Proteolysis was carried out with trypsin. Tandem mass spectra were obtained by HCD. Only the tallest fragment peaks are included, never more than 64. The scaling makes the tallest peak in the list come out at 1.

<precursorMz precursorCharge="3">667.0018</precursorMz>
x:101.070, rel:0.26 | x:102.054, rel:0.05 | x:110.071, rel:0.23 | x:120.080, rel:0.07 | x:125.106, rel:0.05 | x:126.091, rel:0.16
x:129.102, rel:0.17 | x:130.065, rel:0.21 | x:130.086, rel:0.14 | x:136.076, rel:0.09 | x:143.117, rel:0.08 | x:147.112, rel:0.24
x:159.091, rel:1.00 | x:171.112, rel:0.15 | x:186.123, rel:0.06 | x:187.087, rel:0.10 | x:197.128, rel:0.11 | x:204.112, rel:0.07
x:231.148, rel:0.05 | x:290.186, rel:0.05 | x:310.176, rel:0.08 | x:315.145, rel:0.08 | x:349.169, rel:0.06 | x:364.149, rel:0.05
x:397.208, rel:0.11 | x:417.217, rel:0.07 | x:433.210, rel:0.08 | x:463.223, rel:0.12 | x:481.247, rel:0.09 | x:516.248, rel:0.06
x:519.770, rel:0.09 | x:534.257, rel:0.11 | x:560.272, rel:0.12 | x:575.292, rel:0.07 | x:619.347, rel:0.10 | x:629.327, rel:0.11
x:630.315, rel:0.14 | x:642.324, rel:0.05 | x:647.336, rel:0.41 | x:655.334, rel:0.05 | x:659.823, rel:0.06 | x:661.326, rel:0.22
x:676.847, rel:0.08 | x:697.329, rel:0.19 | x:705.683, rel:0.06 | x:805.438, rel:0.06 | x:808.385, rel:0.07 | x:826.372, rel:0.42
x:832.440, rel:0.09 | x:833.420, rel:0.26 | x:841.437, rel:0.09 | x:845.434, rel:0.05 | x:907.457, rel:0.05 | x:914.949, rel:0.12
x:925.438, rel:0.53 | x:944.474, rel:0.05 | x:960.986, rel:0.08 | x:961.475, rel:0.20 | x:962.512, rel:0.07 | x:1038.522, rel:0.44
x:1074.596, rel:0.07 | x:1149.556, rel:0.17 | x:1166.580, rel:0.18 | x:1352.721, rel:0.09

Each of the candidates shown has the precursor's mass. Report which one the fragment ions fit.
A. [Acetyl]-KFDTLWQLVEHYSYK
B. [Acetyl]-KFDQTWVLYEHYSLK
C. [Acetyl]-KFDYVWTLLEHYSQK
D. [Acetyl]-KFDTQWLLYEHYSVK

A

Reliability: 0.99
Marked peaks: y1 147.112 | y2 310.176 | y3 397.208 | y4 560.272 | y5 697.329 | y5++ 349.169 | y6 826.372 | y7 925.438 | y7++ 463.223 | y8 1038.522 | y8++ 519.770 | y9 1166.580 | y10++ 676.847 | y14++ 914.949 | b1 171.112 | b3 433.210 | b4 534.257 | b5 647.336 | b6 833.420 | b6++ 417.217 | b7 961.475 | b7++ 481.247 | b13++ 845.434 | y1-H2O 129.102 | y1-NH3 130.086 | y9-NH3 1149.556 | y9-NH3++ 575.292 | b4-H2O 516.248 | b5-H2O 629.327 | b5-NH3 630.315 | a1 143.117 | a2 290.186 | a5 619.347 | parent-NH3+++ 661.326 | int. WQ 315.145 | int. FDT 364.149 | imm. Q 101.070 | imm. E 102.054 | imm. H 110.071 | imm. F 120.080 | imm. Y 136.076 | imm. W 159.091